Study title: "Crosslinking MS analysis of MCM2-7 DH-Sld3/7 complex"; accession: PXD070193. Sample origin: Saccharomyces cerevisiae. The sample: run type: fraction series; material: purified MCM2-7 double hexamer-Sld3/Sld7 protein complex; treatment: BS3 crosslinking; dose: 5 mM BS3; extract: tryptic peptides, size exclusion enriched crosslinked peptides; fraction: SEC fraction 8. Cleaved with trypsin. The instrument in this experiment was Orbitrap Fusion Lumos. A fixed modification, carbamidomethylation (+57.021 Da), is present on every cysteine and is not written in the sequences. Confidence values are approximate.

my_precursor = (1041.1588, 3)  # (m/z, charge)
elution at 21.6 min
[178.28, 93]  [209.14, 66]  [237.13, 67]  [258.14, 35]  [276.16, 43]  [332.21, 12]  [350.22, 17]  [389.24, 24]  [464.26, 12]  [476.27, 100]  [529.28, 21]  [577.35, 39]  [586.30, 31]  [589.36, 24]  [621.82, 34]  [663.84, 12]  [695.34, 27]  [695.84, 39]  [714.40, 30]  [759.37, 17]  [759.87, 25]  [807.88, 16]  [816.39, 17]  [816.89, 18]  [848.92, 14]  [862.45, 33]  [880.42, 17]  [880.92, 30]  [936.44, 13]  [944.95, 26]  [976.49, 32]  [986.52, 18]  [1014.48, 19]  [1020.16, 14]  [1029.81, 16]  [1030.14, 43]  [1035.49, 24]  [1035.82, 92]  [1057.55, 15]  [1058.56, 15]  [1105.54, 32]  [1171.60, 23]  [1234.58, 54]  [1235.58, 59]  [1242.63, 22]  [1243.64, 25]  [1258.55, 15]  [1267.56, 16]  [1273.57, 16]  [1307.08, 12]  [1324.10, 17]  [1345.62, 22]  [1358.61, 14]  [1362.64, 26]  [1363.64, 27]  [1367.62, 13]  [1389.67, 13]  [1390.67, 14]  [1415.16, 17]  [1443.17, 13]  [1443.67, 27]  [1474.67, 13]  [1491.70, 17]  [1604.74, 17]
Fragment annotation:
y2 +EK	276.16
y3 +I	389.24
y4 +S	476.27
y5 +I	589.36
y8 +GSE	862.45
y9 +N	976.49
y10 +E	1105.54
y11 +E	1234.58
y12 +Q	1362.64
y14 +NQ	1604.74
y26++	1443.17
b2 +HV	237.13
b3 +I	350.22
b4 +N	464.26
b5 +I	577.35
b6 +H	714.40
b9 +TGN	986.52
b10 +A	1057.55
b10++	529.28
b11 +N	1171.60
b11++	586.30
b12 +A	1242.63
b12++	621.82
b13 +M(ox)	1389.67
b13++	695.34
b14++ +Q	759.37
b15++ +N	816.39
b16++ +Q	880.42
y2-H2O	258.14
y12-NH3	1345.62
b3-H2O	332.21
b15-NH3++	807.88
b23-NH3++	1258.55
b25-NH3++	1358.61
b26-NH3++	1415.16
a2	209.14
precursor-NH3+++	1035.49
b13++ isotope	695.84
b14++ isotope	759.87
b15++ isotope	816.89
b16++ isotope	880.92
b10 isotope	1058.56
y11 isotope	1235.58
b12 isotope	1243.64
y12 isotope	1363.64
b13 isotope	1390.67
y26++ isotope	1443.67
Leading candidate: HVINIHTGNANAM(ox)QNQQEENGSEISIEK
Assignment confidence: 99%
PTMs: oxidation on M13 | Elemental formula: C127H205N41O49S | Bond coverage: 21 of 27 | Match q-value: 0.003 | Source protein: Minichromosome maintenance protein 5 (MCM5, P29496) | Species: Saccharomyces cerevisiae | Neutral mass: 3120.455 Da | Peptide ends: one end was not made by the enzyme